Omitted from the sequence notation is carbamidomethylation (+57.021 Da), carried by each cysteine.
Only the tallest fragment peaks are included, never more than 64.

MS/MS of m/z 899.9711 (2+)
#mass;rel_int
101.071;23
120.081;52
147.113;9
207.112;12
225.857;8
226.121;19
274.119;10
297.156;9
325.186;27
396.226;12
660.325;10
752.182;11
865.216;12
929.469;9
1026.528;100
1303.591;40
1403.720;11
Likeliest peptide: APQVYTIPPPKEQ[Deamidated]MAK
Match confidence: leaning, 80%
Other possibilities: none of these (doubtful, 20%)
Neutral mass: 1797.928 Da
Ion assignments: 101.071 = immonium Q; 147.113 = y1; 297.156 = b3; 325.186 = internal PQV; 396.226 = b4; 660.325 = b6; 929.469 = y8; 1026.528 = y9; 1403.720 = y12

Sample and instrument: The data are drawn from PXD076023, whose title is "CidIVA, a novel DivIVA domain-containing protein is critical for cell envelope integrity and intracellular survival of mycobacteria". The peptides result from digestion with trypsin. Which instrument and fragmentation? orbitrap and HCD.